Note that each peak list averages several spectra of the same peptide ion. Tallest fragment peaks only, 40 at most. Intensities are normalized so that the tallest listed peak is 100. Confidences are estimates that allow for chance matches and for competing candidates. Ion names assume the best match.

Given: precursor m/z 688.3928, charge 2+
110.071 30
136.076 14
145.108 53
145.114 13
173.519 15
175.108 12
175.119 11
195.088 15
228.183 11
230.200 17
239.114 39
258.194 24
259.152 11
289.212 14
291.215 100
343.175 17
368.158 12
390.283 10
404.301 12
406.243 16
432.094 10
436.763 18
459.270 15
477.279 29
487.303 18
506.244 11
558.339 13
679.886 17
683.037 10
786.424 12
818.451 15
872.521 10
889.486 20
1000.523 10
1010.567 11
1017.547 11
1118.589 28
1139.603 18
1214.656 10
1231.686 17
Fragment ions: y1 291.215 | tag ion 145.108 | y3 477.279 | y9 1118.589 | b1 258.194 | y7 889.486 | b3 487.303 | a1 230.200 | parent-NH3^2 679.886 | y2 406.243 | y3-H2O 459.270 | y6 818.451 | b4 558.339 | b6 786.424 | y8 1017.547 | y8-NH3 1000.523
Match: (itraq4)-ITQANNIADK(itraq4) - firm, 99%
Intensity explained: 53%
Residues the ladder does not order: none

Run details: The sample material stems from Plasmodium falciparum. The data were collected using HCD fragmentation.